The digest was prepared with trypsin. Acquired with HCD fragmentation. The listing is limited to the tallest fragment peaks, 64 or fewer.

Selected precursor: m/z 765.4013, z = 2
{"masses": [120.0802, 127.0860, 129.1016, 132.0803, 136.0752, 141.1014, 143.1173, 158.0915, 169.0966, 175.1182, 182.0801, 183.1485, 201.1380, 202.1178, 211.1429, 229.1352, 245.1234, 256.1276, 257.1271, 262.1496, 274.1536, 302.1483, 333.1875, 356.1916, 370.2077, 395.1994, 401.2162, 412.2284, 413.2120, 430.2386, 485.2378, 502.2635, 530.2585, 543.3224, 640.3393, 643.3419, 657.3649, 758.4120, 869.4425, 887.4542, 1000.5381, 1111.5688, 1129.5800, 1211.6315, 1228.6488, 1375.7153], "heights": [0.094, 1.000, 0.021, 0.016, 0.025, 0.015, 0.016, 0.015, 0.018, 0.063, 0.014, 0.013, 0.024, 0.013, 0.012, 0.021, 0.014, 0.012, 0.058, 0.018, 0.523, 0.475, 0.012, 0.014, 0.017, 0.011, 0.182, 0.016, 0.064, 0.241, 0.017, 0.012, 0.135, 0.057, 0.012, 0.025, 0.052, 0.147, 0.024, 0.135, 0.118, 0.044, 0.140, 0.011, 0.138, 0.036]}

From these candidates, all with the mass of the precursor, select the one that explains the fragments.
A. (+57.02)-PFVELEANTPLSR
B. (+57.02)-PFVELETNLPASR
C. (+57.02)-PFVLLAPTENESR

B = (+57.02)-PFVELETNLPASR.

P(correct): 90%
Interpreted peaks:
m/z 120.0802: immonium F
m/z 127.0860: a1
m/z 141.1014: int(PA-CO)
m/z 158.0915: y1-NH3
m/z 169.0966: int(PA)
m/z 175.1182: y1
m/z 183.1485: int(LP-CO)
m/z 211.1429: int(LP)
m/z 245.1234: y2-NH3
m/z 256.1276: int(PAS)
m/z 262.1496: y2
m/z 274.1536: a2
m/z 302.1483: b2
m/z 333.1875: y3
m/z 401.2162: b3
m/z 412.2284: y4-H2O
m/z 413.2120: y4-NH3
m/z 430.2386: y4
m/z 502.2635: a4
m/z 530.2585: b4
m/z 543.3224: y5
m/z 640.3393: y6-NH3
m/z 643.3419: b5
m/z 657.3649: y6
m/z 758.4120: y7
m/z 869.4425: y8-H2O
m/z 887.4542: y8
m/z 1000.5381: y9
m/z 1111.5688: y10-H2O
m/z 1129.5800: y10
m/z 1211.6315: y11-NH3
m/z 1228.6488: y11
m/z 1375.7153: y12